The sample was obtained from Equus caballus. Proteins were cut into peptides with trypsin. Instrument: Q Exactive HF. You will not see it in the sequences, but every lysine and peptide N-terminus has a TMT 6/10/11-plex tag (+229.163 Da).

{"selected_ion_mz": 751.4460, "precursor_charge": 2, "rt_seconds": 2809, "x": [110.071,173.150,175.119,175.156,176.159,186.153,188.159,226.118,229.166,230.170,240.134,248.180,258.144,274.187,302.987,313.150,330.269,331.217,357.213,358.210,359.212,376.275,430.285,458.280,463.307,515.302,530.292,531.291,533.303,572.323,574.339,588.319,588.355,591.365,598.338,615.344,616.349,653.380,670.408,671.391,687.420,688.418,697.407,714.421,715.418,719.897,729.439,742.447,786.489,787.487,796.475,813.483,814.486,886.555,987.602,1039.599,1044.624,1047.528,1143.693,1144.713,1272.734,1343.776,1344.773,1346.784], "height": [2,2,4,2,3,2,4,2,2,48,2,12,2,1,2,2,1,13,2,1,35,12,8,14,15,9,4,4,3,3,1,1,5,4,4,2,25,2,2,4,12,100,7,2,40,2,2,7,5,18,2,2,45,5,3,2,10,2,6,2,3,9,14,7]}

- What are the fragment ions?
  376.275 -> y1+ +K, 463.307 -> y2+ +S, 591.365 -> y3+ +Q, 688.418 -> y4+ +P, 787.487 -> y5+ +V, 886.555 -> y6+ +V, 987.602 -> y7+ +T, 1044.624 -> y8+ +G, 1143.693 -> y9+ +V, 359.212 -> b1+ +E, 458.280 -> b2+ +V, 515.302 -> b3+ +G, 616.349 -> b4+ +T, 715.418 -> b5+ +V, 814.486 -> b6+ +V, 1039.599 -> b8+ +PQ, 574.339 -> y3-NH3+, 670.408 -> y4-H2O+, 671.391 -> y4-NH3+, 598.338 -> b4-H2O+, 697.407 -> b5-H2O+, 796.475 -> b6-H2O+, 331.217 -> a1+, 430.285 -> a2+, 588.355 -> a4+, 687.420 -> a5+, 786.489 -> a6+, 742.447 -> precursor-H2O++, 226.118 -> internal-PQ, 240.134 -> internal-VGT-H2O, 258.144 -> internal-VGT, 313.150 -> internal-PQS, 357.213 -> internal-VGTV, 230.170 -> intact tag

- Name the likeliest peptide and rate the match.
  {"EVGTVVPQSK": 0.99}

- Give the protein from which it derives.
  Junctophilin (JPH1, A0A9L0SD85), residues 523 to 532.